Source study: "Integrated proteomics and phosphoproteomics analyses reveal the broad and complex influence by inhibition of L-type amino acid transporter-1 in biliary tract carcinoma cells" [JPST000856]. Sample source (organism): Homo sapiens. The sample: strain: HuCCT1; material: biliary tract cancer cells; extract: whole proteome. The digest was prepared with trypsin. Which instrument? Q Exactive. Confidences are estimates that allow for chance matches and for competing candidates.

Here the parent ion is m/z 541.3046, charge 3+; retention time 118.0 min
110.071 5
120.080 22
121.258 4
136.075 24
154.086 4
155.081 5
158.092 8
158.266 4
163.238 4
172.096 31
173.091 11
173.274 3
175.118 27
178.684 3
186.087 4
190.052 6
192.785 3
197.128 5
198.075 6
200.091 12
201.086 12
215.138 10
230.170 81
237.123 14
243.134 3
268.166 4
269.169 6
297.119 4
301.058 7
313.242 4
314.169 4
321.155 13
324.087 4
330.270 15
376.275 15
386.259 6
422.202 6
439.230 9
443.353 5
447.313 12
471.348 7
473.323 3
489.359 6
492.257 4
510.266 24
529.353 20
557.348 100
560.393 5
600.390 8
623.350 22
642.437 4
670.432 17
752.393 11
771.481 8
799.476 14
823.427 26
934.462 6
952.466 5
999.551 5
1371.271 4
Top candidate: (+229.16)-VK(+100.02)LEAEIATYR
Assignment confidence: 90%
Chemical formula: C70[13C]4H121N16[15N]O23; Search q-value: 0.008; Precursor neutral mass: 1620.892 Da
Ion assignments:
m/z 136.075: imm(Y)
m/z 155.081: internal AT-H2O
m/z 158.092: y1-NH3+
m/z 173.091: internal AT
m/z 175.118: y1+
m/z 201.086: internal EA
m/z 215.138: internal LE-CO
m/z 230.170: tag ion
m/z 243.134: internal LE
m/z 314.169: internal LEA
m/z 321.155: y2-NH3+
m/z 422.202: y3-NH3+
m/z 439.230: y3+
m/z 492.257: y4-H2O+
m/z 510.266: y4+
m/z 529.353: a2+
m/z 557.348: b2+
m/z 623.350: y5+
m/z 642.437: a3+
m/z 670.432: b3+
m/z 752.393: y6+
m/z 771.481: a4+
m/z 799.476: b4+
m/z 823.427: y7+
m/z 934.462: y8-H2O+
m/z 952.466: y8+
m/z 999.551: b6+